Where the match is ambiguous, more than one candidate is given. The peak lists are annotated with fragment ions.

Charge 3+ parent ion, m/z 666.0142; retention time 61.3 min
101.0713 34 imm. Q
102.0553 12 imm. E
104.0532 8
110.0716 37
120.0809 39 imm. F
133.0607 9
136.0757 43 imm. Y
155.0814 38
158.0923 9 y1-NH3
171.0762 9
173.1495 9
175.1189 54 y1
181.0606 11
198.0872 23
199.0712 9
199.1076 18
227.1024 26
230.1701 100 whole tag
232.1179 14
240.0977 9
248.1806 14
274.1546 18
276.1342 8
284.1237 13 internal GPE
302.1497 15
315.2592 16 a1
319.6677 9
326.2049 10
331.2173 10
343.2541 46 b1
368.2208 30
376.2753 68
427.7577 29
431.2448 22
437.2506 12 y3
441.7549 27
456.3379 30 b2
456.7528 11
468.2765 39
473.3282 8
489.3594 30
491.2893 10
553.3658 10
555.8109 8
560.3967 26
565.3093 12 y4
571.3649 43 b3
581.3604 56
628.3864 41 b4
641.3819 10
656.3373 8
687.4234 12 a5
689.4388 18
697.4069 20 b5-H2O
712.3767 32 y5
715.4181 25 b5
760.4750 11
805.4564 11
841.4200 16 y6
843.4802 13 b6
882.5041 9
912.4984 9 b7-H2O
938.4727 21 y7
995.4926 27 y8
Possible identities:
#1 [+229.1629]-LIDGSQSAGPEFQYVR (confident)
Formula: C86[13C]4H139N22[15N]O28
Theoretical neutral mass: 1995.0264 Da
Explained intensity: 48%
Protein's organism: Homo sapiens
Observed mass: 1995.021 Da
Peptide ends: one end was not made by the enzyme

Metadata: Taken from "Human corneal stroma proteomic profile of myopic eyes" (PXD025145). The origin of the sample is Homo sapiens. The sample: run type: fraction series; material: corneal stroma tissue (surgical lenticule); clinical group: myopia; tmt channels: low myopia (3 pools) and high myopia (3 pools); fraction: fraction 8. The protein sample was treated with trypsin for digestion. Instrument: Q Exactive; fragmentation: HCD.